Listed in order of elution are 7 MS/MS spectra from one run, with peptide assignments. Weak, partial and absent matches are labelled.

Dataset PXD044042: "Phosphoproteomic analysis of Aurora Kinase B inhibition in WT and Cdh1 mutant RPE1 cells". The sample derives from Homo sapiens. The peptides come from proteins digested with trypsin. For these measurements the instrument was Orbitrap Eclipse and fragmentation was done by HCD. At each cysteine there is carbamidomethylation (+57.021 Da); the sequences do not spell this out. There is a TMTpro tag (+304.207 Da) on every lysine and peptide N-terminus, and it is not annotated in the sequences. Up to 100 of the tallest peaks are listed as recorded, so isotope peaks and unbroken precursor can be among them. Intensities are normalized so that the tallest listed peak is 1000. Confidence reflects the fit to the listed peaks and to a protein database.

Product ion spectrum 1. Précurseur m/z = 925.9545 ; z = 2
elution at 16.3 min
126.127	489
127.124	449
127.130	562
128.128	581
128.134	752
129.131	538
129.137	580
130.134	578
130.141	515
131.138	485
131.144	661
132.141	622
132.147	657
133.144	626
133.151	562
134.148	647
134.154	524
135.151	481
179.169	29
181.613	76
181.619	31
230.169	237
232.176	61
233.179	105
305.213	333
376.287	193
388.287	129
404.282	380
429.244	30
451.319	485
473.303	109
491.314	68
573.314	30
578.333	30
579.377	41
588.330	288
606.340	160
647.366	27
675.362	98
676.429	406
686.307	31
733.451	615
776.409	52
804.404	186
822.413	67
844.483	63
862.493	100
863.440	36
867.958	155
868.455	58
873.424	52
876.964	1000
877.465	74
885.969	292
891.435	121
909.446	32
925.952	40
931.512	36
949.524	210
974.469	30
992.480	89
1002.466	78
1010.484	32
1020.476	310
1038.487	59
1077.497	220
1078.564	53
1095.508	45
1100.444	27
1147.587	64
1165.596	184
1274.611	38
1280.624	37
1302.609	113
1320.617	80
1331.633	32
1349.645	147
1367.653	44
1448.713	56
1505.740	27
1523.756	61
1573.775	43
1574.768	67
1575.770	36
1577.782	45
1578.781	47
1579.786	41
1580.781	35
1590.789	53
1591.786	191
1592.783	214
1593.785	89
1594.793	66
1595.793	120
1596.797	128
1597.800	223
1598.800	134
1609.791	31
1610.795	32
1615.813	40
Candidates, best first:
1. VSDS[Phospho]ESEGPQK: fair
2. VS[Phospho]DSESEGPQK: speculative
3. VSDSES[Phospho]EGPQK: speculative
The site of the modification is ambiguous.
From protein: Protein IWS1 homolog (IWS1, Q96ST2)
What each peak is, taking the likeliest candidate: 126.13: tag reporter, 127.12: tag reporter, 127.13: tag reporter, 128.13: tag reporter, 128.13: tag reporter, 129.13: tag reporter, 129.14: tag reporter, 130.13: tag reporter, 130.14: tag reporter, 131.14: tag reporter, 131.14: tag reporter, 132.14: tag reporter, 132.15: tag reporter, 133.14: tag reporter, 133.15: tag reporter, 134.15: tag reporter, 134.15: tag reporter, 135.15: tag reporter, 305.21: cleaved tag, 376.29: a1, 404.28: b1, 451.32: y1, 473.30: b2-H2O, 491.31: b2, 579.38: y2, 588.33: b3-H2O, 606.34: b3, 675.36: b4-H3PO4, 676.43: y3, 733.45: y4, 804.40: b5-H3PO4, 844.48: y5-H2O, 862.49: y5, 876.96: prec-H3PO4(2+), 877.47: prec-H3PO4(2+)+i, 891.44: b6-H3PO4, 925.95: prec(2+), 931.51: y6-H2O, 949.52: y6, 1020.48: b7-H3PO4, 1077.50: b8-H3PO4, 1078.56: y7, 1100.44: b7-H2O, 1147.59: y8-H3PO4, 1302.61: b10-H3PO4, 1349.65: y10-H3PO4

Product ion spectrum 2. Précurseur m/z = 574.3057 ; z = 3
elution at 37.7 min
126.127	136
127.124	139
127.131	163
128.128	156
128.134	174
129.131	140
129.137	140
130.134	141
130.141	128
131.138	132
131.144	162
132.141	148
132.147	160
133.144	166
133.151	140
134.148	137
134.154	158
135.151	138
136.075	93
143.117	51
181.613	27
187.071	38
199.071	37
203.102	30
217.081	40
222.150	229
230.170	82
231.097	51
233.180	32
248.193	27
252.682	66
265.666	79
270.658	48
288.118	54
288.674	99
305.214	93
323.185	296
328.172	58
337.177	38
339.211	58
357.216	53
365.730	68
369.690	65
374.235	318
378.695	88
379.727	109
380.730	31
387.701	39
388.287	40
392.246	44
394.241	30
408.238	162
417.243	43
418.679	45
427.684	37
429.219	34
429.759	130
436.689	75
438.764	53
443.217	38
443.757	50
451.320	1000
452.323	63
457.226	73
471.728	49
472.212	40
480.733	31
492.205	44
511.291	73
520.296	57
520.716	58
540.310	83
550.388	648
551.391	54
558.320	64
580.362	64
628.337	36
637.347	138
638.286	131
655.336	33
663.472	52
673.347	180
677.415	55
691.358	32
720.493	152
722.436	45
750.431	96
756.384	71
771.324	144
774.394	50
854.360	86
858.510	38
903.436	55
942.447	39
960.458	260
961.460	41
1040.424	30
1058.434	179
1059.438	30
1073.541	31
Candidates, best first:
1. S[Phospho]PSDTEGLVK: firm
Calculated mass: 1719.8941 Da
From protein: Myelin protein zero-like protein 1 (MPZL1, O95297)
What each peak is: 126.13: tag reporter, 127.12: tag reporter, 127.13: tag reporter, 128.13: tag reporter, 128.13: tag reporter, 129.13: tag reporter, 129.14: tag reporter, 130.13: tag reporter, 130.14: tag reporter, 131.14: tag reporter, 131.14: tag reporter, 132.14: tag reporter, 132.15: tag reporter, 133.14: tag reporter, 133.15: tag reporter, 134.15: tag reporter, 134.15: tag reporter, 135.15: tag reporter, 187.07: internal EG, 199.07: internal DT-H2O, 203.10: internal TE-CO, 217.08: internal DT, 231.10: internal TE, 288.12: internal TEG, 305.21: cleaved tag, 451.32: y1, 452.32: y1+i, 472.21: b1, 550.39: y2, 551.39: y2+i, 558.32: b3-H3PO4, 638.29: b3-H2O, 663.47: y3, 673.35: b4-H3PO4, 720.49: y4, 771.32: b4, 774.39: b5-H3PO4, 854.36: b5-H2O, 903.44: b6-H3PO4, 960.46: b7-H3PO4, 961.46: b7-H3PO4+i, 1040.42: b7-H2O, 1058.43: b7, 1059.44: b7+i, 1073.54: b8-H3PO4

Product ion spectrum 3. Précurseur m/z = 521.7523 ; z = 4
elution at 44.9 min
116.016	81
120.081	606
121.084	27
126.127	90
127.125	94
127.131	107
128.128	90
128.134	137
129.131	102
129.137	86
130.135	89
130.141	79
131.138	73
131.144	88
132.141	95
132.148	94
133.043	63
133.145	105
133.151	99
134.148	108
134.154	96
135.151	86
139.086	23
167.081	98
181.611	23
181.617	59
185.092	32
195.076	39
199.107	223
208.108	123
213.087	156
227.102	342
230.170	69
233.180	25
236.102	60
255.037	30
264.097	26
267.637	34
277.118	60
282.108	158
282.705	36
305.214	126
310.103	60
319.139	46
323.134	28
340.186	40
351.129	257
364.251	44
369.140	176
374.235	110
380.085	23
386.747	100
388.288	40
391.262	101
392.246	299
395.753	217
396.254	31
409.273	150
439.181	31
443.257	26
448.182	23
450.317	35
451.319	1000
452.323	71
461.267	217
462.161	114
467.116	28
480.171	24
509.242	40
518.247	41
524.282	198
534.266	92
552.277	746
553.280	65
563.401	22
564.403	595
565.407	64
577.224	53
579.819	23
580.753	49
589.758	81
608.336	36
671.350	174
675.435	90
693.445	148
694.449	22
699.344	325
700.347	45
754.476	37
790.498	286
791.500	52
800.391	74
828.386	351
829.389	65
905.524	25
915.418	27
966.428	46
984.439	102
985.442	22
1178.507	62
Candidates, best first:
1. SCFESS[Phospho]PDPELK: firm
Calculated mass: 2082.9830 Da
From protein: Serine/arginine repetitive matrix protein 2 (SRRM2, Q9UQ35)
What each peak is: 120.08: imm F, 121.08: imm F+i, 126.13: tag reporter, 127.13: tag reporter, 127.13: tag reporter, 128.13: tag reporter, 128.13: tag reporter, 129.13: tag reporter, 129.14: tag reporter, 130.14: tag reporter, 130.14: tag reporter, 131.14: tag reporter, 131.14: tag reporter, 132.14: tag reporter, 132.15: tag reporter, 133.04: imm C(cam), 133.15: tag reporter, 133.15: tag reporter, 134.15: tag reporter, 134.15: tag reporter, 135.15: tag reporter, 185.09: internal PD-CO, 199.11: internal PE-CO, 213.09: internal PD, 227.10: internal PE, 255.04: internal SS[Phospho], 277.12: internal FE, 282.71: y2(2+), 305.21: cleaved tag, 340.19: internal PEL, 364.25: a1, 380.09: internal S[Phospho]PD, 386.75: y4-H2O(2+), 392.25: b1, 395.75: y4(2+), 396.25: y4(2+)+i, 439.18: internal PDPE, 451.32: y1, 452.32: y1+i, 467.12: internal SS[Phospho]PD, 524.28: a2, 534.27: b2-H2O, 552.28: b2, 553.28: b2+i, 564.40: y2, 565.41: y2+i, 579.82: y8-H3PO4(2+), 671.35: a3, 675.44: y3-H2O, 693.45: y3, 694.45: y3+i, 699.34: b3, 700.35: b3+i, 790.50: y4, 791.50: y4+i, 800.39: a4, 828.39: b4, 829.39: b4+i, 905.52: y5, 915.42: b5, 984.44: b6-H3PO4, 985.44: b6-H3PO4+i

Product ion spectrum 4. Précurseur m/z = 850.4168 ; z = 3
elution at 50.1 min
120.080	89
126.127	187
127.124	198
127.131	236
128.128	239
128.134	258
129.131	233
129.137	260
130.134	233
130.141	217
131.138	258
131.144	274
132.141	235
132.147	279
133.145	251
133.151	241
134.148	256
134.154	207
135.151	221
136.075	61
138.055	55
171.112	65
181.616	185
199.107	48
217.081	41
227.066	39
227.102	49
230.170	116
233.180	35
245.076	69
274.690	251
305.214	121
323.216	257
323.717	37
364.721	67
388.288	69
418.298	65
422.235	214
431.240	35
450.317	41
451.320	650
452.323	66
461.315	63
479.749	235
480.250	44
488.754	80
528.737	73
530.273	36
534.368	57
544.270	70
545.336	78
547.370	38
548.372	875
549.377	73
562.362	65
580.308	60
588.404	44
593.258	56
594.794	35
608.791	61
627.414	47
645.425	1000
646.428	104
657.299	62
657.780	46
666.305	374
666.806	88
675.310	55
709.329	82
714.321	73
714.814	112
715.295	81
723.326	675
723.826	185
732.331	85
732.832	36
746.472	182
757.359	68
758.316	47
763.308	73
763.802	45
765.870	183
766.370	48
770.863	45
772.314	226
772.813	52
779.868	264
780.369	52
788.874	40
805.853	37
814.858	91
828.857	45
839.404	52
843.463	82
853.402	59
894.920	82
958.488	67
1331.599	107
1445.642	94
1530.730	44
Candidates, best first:
1. LRDGDSTSTLEEHS[Phospho]EGK: good
Calculated mass: 2548.2303 Da
From protein: Huntingtin (HTT, P42858)
What each peak is: 126.13: tag reporter, 127.12: tag reporter, 127.13: tag reporter, 128.13: tag reporter, 128.13: tag reporter, 129.13: tag reporter, 129.14: tag reporter, 130.13: tag reporter, 130.14: tag reporter, 131.14: tag reporter, 131.14: tag reporter, 132.14: tag reporter, 132.15: tag reporter, 133.15: tag reporter, 133.15: tag reporter, 134.15: tag reporter, 134.15: tag reporter, 135.15: tag reporter, 305.21: cleaved tag, 364.72: b4-H2O(2+), 418.30: b1, 422.24: b5-H2O(2+), 431.24: b5(2+), 451.32: y1, 452.32: y1+i, 843.46: b5-H2O

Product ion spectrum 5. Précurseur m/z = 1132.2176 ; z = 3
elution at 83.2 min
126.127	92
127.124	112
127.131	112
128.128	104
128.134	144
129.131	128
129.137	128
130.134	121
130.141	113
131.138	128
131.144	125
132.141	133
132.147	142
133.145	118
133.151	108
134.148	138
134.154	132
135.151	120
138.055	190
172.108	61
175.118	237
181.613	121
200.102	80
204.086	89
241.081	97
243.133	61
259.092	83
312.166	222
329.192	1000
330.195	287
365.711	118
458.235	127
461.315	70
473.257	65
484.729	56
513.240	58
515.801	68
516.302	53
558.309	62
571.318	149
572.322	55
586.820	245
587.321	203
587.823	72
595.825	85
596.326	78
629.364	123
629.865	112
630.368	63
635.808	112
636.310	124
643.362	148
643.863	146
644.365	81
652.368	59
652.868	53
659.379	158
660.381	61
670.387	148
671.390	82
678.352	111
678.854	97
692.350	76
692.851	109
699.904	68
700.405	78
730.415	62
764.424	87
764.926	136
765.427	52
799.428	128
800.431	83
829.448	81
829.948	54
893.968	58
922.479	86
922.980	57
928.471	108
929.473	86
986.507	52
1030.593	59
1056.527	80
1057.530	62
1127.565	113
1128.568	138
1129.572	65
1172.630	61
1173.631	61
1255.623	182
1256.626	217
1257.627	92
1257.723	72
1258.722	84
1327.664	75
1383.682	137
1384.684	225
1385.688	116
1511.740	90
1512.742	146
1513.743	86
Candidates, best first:
1. RES[Phospho]AASGLGGLLEEEGAGAGAAQEEVLEPGR: firm
Calculated mass: 3393.6374 Da
From protein: 182 kDa tankyrase-1-binding protein (TNKS1BP1, Q9C0C2)
What each peak is: 126.13: tag reporter, 127.12: tag reporter, 127.13: tag reporter, 128.13: tag reporter, 128.13: tag reporter, 129.13: tag reporter, 129.14: tag reporter, 130.13: tag reporter, 130.14: tag reporter, 131.14: tag reporter, 131.14: tag reporter, 132.14: tag reporter, 132.15: tag reporter, 133.15: tag reporter, 133.15: tag reporter, 134.15: tag reporter, 134.15: tag reporter, 135.15: tag reporter, 172.11: internal AQ-CO, 175.12: y1, 200.10: internal AQ, 241.08: internal EE-H2O, 243.13: internal LE, 259.09: internal EE, 312.17: y3-NH3, 329.19: y3, 330.20: y3+i, 365.71: b4-H3PO4(2+), 458.24: y4, 461.32: b1, 473.26: b7-H3PO4(2+), 484.73: b6-H2O(2+), 513.24: b7-H2O(2+), 558.31: b9-H3PO4(2+), 571.32: y5, 572.32: y5+i, 586.82: b10-H3PO4(2+), 587.32: b10-H3PO4(2+)+i, 587.82: b10-H3PO4(2+)+2i, 635.81: b10(2+), 636.31: b10(2+)+i, 643.36: b11-H3PO4(2+), 643.86: b11-H3PO4(2+)+i, 644.37: b11-H3PO4(2+)+2i, 659.38: b3-H3PO4, 660.38: b3-H3PO4+i, 670.39: y6, 671.39: y6+i, 692.35: b11(2+), 692.85: b11(2+)+i, 699.90: b12-H3PO4(2+), 700.41: b12-H3PO4(2+)+i, 730.42: b4-H3PO4, 764.42: b13-H3PO4(2+), 764.93: b13-H3PO4(2+)+i, 765.43: b13-H3PO4(2+)+2i, 799.43: y7, 800.43: y7+i, 928.47: y8, 929.47: y8+i, 1056.53: y9, 1057.53: y9+i, 1127.57: y10, 1128.57: y10+i, 1129.57: y10+2i, 1172.63: b10-H3PO4, 1173.63: b10-H3PO4+i, 1255.62: y12, 1256.63: y12+i, 1257.63: y12+2i, 1383.68: b11, 1384.68: b11+i, 1385.69: b11+2i, 1511.74: y16, 1512.74: y16+i, 1513.74: y16+2i

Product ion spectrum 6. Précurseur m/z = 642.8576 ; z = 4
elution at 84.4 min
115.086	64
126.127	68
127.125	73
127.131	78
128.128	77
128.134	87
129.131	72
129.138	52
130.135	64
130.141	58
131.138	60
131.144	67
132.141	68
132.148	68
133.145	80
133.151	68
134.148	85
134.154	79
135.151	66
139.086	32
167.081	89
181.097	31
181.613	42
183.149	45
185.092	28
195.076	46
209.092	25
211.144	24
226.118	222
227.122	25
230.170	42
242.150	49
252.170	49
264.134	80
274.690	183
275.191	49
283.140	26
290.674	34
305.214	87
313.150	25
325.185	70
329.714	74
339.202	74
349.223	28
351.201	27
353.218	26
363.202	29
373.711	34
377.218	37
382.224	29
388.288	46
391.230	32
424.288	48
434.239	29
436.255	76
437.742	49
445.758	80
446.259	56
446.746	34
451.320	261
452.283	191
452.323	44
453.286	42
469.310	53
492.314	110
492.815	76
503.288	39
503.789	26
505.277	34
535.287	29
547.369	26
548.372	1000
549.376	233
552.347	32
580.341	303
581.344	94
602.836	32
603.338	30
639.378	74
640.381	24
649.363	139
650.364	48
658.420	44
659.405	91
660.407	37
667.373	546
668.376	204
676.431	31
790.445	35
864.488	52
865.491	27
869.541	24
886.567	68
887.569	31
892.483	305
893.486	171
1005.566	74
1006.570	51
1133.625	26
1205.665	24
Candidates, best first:
1. FQSPQIQATIS[Phospho]PPLQPK: fair
2. FQSPQIQAT[Phospho]ISPPLQPK: speculative
The site of the modification is ambiguous.
From protein: ATP-dependent RNA helicase DHX29 (DHX29, Q7Z478)
What each peak is, taking the likeliest candidate: 126.13: tag reporter, 127.13: tag reporter, 127.13: tag reporter, 128.13: tag reporter, 128.13: tag reporter, 129.13: tag reporter, 129.14: tag reporter, 130.14: tag reporter, 130.14: tag reporter, 131.14: tag reporter, 131.14: tag reporter, 132.14: tag reporter, 132.15: tag reporter, 133.15: tag reporter, 133.15: tag reporter, 134.15: tag reporter, 134.15: tag reporter, 135.15: tag reporter, 167.08: internal SP-H2O, 183.15: internal PL-CO, 185.09: internal SP, 211.14: internal PL, 226.12: internal PQ, 227.12: internal PQ+i, 242.15: internal QI, 274.69: y2(2+), 275.19: y2(2+)+i, 305.21: cleaved tag, 313.15: internal QSP, 339.20: internal PQI, 424.29: a1, 436.26: internal PPLQ, 451.32: y1, 452.28: b1, 452.32: y1+i, 453.29: b1+i, 492.31: y6(2+), 492.82: y6(2+)+i, 548.37: y2, 549.38: y2+i, 552.35: a2, 580.34: b2, 581.34: b2+i, 639.38: a3, 640.38: a3+i, 649.36: b3-H2O, 650.36: b3-H2O+i, 658.42: y3-H2O, 659.41: y3-NH3, 660.41: y3-NH3+i, 667.37: b3, 668.38: b3+i, 676.43: y3, 864.49: a5, 865.49: a5+i, 869.54: y5-NH3, 886.57: y5, 887.57: y5+i, 892.48: b5, 893.49: b5+i, 1005.57: b6, 1006.57: b6+i, 1133.63: b7

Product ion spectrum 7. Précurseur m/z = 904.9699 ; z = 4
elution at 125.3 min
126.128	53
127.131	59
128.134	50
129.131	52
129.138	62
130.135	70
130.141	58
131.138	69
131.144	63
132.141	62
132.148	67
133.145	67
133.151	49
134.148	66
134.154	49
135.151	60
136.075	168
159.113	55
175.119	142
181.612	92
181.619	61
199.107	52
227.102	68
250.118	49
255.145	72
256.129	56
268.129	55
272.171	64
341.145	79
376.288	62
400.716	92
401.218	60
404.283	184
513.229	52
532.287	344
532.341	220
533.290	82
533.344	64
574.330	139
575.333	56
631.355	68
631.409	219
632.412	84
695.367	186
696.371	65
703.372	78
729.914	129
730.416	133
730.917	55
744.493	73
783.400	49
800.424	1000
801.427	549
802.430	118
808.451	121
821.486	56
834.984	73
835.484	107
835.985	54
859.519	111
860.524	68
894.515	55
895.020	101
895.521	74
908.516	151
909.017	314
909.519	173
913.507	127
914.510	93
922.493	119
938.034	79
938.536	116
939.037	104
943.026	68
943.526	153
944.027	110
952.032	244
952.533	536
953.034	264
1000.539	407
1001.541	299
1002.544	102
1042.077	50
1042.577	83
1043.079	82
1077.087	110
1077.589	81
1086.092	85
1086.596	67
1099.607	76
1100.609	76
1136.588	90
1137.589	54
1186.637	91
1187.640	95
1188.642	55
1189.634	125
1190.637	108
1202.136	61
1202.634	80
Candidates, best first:
1. VQVLDTNDLRPLFS[Phospho]PTSYSVSLPENTAIR: tentative
2. VQVLDTNDLRPLFSPT[Phospho]SYSVSLPENTAIR: speculative
3. VQVLDTNDLRPLFSPTS[Phospho]YSVSLPENTAIR: speculative
4. VQVLDTNDLRPLFSPTSY[Phospho]SVSLPENTAIR: speculative
The site of the modification is ambiguous.
From protein: Protocadherin Fat 1 (FAT1, Q14517)
What each peak is, taking the likeliest candidate: 126.13: tag reporter, 127.13: tag reporter, 128.13: tag reporter, 129.13: tag reporter, 129.14: tag reporter, 130.14: tag reporter, 130.14: tag reporter, 131.14: tag reporter, 131.14: tag reporter, 132.14: tag reporter, 132.15: tag reporter, 133.15: tag reporter, 133.15: tag reporter, 134.15: tag reporter, 134.15: tag reporter, 135.15: tag reporter, 136.08: imm Y, 175.12: y1, 199.11: internal PT, 227.10: internal PE, 341.15: internal PEN, 376.29: a1, 400.72: y7(2+), 401.22: y7(2+)+i, 404.28: b1, 513.23: internal PENTA, 532.34: b2, 533.34: b2+i, 574.33: y5, 575.33: y5+i, 631.41: b3, 632.41: b3+i, 703.37: y6, 729.91: b10(2+), 730.42: b10(2+)+i, 730.92: b10(2+)+2i, 744.49: b4, 783.40: y7-NH3, 800.42: y7, 801.43: y7+i, 802.43: y7+2i, 834.98: b12(2+), 835.48: b12(2+)+i, 835.99: b12(2+)+2i, 859.52: b5, 860.52: b5+i, 908.52: b13(2+), 909.02: b13(2+)+i, 909.52: b13(2+)+2i, 913.51: y8, 914.51: y8+i, 943.03: b14-H3PO4(2+), 1000.54: y9, 1001.54: y9+i, 1002.54: y9+2i, 1042.08: b16-H3PO4(2+), 1042.58: b16-H3PO4(2+)+i, 1043.08: b16-H3PO4(2+)+2i, 1099.61: y10, 1100.61: y10+i, 1186.64: y11, 1187.64: y11+i, 1188.64: y11+2i, 1189.63: b8, 1190.64: b8+i
Further peaks fit a co-eluting peptide: FDGALNVDLTEFQTNLVPYPR, charge 3, m/z 905.14; its peaks: 272.17: y2, 532.29: y4, 631.36: y5, 695.37: b4, 808.45: b5, 922.49: b6, 1136.59: b8